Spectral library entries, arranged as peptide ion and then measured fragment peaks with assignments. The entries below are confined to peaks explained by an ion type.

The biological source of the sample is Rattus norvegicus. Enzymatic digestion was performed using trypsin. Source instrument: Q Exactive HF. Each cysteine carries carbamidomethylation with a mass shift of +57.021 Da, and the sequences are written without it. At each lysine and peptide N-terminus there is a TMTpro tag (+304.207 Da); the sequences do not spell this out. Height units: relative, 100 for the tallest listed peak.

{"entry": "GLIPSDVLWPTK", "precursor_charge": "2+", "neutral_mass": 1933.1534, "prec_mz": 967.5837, "peaks": [[159.092, 6.8, "imm. W"], [300.120, 5.4, "internal PSD"], [305.214, 11.7, "intact tag"], [362.236, 11.9, "b1"], [399.187, 5.4, "internal PSDV"], [447.325, 10.1, "a2"], [451.320, 26.1, "y1"], [475.320, 51.6, "b2"], [512.272, 6.8, "internal PSDVL"], [552.368, 5.9, "y2"], [560.409, 12.6, "a3"], [588.404, 77.0, "b3"], [631.409, 5.1, "y3-H2O"], [649.421, 100.0, "y3"], [698.351, 5.0, "internal PSDVLW"], [772.490, 2.2, "b5"], [818.477, 2.4, "y4-NH3"], [835.499, 34.8, "y4"], [887.515, 28.7, "b6"], [948.585, 7.7, "y5"], [986.585, 20.9, "b7"], [1047.651, 5.5, "y6"], [1071.676, 3.3, "a8"], [1099.669, 34.7, "b8"], [1257.757, 6.2, "a9"], [1285.748, 12.6, "b9"], [1346.765, 19.2, "y9"], [1934.164, 25.5, "precursor"]]}
How sure: almost certain, 99%

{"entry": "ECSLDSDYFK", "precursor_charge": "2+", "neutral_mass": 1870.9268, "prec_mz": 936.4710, "peaks": [[305.214, 11.5, "intact tag"], [406.262, 3.8, "a1"], [434.257, 15.6, "b1"], [451.320, 25.6, "y1"], [566.292, 2.1, "a2"], [594.288, 6.4, "b2"], [598.388, 13.6, "y2"], [653.325, 3.3, "a3"], [681.319, 10.8, "b3"], [761.452, 30.1, "y3"], [766.409, 4.5, "a4"], [794.404, 8.5, "b4"], [876.479, 6.4, "y4"], [909.430, 33.3, "b5"], [927.465, 4.5, "precursor-H2O(2+)"], [963.511, 23.5, "y5"], [996.462, 5.4, "b6"], [1078.538, 10.5, "y6"], [1093.479, 2.4, "b7-H2O"], [1111.490, 40.5, "b7"], [1191.624, 4.4, "y7"], [1246.560, 4.6, "a8"], [1274.553, 14.5, "b8"], [1278.655, 4.0, "y8"], [1393.625, 4.3, "a9"], [1421.622, 12.9, "b9"], [1438.682, 7.0, "y9"], [1871.928, 100.0, "precursor"]]}
How sure: almost certain, 99%

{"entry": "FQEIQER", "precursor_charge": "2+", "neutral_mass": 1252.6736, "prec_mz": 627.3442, "peaks": [[112.087, 2.3, "imm. R-NH3"], [120.081, 2.4, "imm. F"], [158.092, 4.6, "y1-NH3"], [175.119, 23.6, "y1"], [287.135, 1.9, "y2-NH3"], [304.161, 2.9, "y2"], [305.214, 6.2, "intact tag"], [415.193, 2.9, "y3-NH3"], [424.287, 2.2, "a1"], [432.220, 2.8, "y3"], [452.282, 8.1, "b1"], [545.304, 14.2, "y4"], [580.341, 7.6, "b2"], [674.347, 2.8, "y5"], [681.389, 3.9, "a3"], [709.384, 26.7, "b3"], [785.378, 2.1, "y6-NH3"], [794.472, 2.3, "a4"], [802.404, 7.8, "y6"], [822.468, 11.7, "b4"], [950.529, 5.0, "b5"], [1253.675, 100.0, "precursor"]]}
How sure: almost certain, 99%

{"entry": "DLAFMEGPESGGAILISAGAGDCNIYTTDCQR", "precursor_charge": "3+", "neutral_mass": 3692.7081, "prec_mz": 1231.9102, "peaks": [[175.119, 6.6, "y1"], [227.102, 10.8, "internal PE"], [284.124, 8.0, "internal EGP"], [296.124, 3.6, "internal PES-H2O"], [314.134, 4.8, "internal PES"], [371.155, 4.0, "internal GPES"], [420.241, 8.4, "b1"], [428.177, 5.2, "internal PESGG"], [463.208, 24.6, "y3"], [499.215, 6.9, "internal PESGGA"], [533.325, 7.6, "b2"], [578.235, 11.1, "y4"], [604.362, 25.8, "b3"], [679.282, 15.8, "y5"], [723.436, 3.9, "a4"], [751.430, 54.6, "b4"], [780.330, 32.8, "y6"], [854.476, 3.4, "a5"], [882.470, 62.9, "b5"], [943.393, 52.6, "y7"], [983.519, 4.7, "a6"], [1011.513, 100.0, "b6"], [1050.524, 5.3, "b7-H2O"], [1056.477, 9.3, "y8"], [1068.535, 84.2, "b7"], [1170.520, 8.7, "y9"], [1276.619, 6.5, "b9-H2O"], [1294.630, 30.7, "b9"], [1330.551, 23.3, "y10"], [1353.668, 6.1, "a10"], [1363.652, 10.4, "b10-H2O"], [1381.662, 21.0, "b10"], [1420.673, 15.7, "b11-H2O"], [1438.683, 7.2, "b11"], [1445.578, 10.6, "y11"], [1477.695, 10.9, "b12-H2O"], [1495.705, 35.4, "b12"], [1502.599, 38.8, "y12"], [1548.731, 10.0, "b13-H2O"], [1566.742, 36.5, "b13"], [1573.636, 12.6, "y13"], [1612.635, 3.7, "y14-H2O"], [1630.657, 41.6, "y14"], [1661.816, 3.5, "b14-H2O"], [1679.827, 16.6, "b14"], [1701.694, 14.8, "y15"], [1770.709, 4.9, "y16-H2O"], [1788.726, 29.9, "y16"], [1792.909, 9.5, "b15"], [1901.811, 9.0, "y17"], [2014.894, 5.3, "y18"]]}
How sure: almost certain, 99%

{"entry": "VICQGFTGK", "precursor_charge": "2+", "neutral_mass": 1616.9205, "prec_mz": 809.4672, "peaks": [[120.081, 4.8, "imm. F"], [305.214, 17.9, "intact tag"], [376.288, 16.5, "a1"], [404.283, 44.2, "b1"], [451.320, 11.1, "y1"], [489.372, 2.4, "a2"], [508.341, 16.1, "y2"], [517.367, 20.7, "b2"], [609.389, 16.5, "y3"], [649.403, 3.7, "a3"], [677.398, 10.8, "b3"], [756.458, 8.9, "y4"], [777.465, 6.2, "a4"], [800.463, 3.0, "precursor-H2O(2+)"], [805.456, 13.4, "b4"], [813.479, 22.6, "y5"], [862.478, 10.4, "b5"], [924.513, 5.1, "y6-NH3"], [941.539, 9.0, "y6"], [981.551, 7.4, "a6"], [1009.547, 14.4, "b6"], [1084.539, 1.8, "y7-NH3"], [1101.569, 22.8, "y7"], [1110.594, 9.4, "b7"], [1167.616, 4.7, "b8"], [1214.653, 22.5, "y8"], [1617.927, 100.0, "precursor"]]}
How sure: almost certain, 99%